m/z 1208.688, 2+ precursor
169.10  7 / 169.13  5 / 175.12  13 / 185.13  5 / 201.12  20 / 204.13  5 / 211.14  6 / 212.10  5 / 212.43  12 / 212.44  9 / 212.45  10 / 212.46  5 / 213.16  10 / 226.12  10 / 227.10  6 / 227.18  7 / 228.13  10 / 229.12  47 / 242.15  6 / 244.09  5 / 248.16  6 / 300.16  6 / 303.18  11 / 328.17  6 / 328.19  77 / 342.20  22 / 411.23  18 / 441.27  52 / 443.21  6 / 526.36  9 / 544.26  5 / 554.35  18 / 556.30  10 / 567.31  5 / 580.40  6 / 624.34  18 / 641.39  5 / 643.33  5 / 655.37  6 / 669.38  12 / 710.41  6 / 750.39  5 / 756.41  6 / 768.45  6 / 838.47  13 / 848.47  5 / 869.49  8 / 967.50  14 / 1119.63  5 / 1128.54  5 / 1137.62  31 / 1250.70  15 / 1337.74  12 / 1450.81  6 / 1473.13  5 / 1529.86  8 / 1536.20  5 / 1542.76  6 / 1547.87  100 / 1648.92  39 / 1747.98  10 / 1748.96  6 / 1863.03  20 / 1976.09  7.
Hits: unassigned
Measured neutral mass: 2415.361 Da

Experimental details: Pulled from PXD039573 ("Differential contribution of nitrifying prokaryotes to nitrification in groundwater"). Recorded for this sample: material: groundwater filter biomass (0.2 µm); setting: karstic carbonate rock aquifer groundwater; extract: phenol-chloroform protein extract, in-gel tryptic digest. Enzymatic digestion was performed using trypsin. MS instrument: Q Exactive HF | fragmentation: HCD.